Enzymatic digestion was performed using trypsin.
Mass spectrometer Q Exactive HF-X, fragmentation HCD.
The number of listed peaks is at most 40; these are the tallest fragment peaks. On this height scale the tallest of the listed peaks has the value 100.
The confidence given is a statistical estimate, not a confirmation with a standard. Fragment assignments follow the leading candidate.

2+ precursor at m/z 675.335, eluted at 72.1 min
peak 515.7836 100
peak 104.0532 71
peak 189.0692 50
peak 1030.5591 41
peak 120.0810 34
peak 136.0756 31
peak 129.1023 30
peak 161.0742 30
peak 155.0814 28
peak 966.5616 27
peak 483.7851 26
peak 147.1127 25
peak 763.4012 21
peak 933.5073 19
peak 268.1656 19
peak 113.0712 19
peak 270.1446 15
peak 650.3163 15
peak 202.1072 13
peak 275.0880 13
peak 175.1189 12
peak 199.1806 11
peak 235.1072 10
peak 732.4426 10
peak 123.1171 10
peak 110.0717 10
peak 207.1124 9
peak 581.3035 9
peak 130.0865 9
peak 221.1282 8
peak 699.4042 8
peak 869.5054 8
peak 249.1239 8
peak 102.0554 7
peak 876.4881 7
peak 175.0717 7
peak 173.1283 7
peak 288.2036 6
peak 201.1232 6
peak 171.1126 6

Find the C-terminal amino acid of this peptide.
Lysine (K)

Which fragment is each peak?
imm E at 102.0554, imm M at 104.0532, y1-H2O at 129.1023, y1-NH3 at 130.0865, y1 at 147.1127, internal PG at 155.0814, a2 at 161.0742, internal GI at 171.1126, b2 at 189.0692, internal PGI at 268.1656, y9-CH4SO++ at 483.7851, y9++ at 515.7836, y10++ at 581.3035, y5 at 650.3163, y6-CH4SO at 699.4042, y6 at 763.4012, y8-CH4SO at 869.5054, y7 at 876.4881, y8 at 933.5073, y9-CH4SO at 966.5616, y9 at 1030.5591

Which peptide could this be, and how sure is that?
- GMMPGILNM(+15.99)LEK (0.99)

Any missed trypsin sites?
No site was missed.

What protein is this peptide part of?
ferredoxin--NADP(+) reductase (Esi_0112_0005, D8LCX8), residues 347 to 358.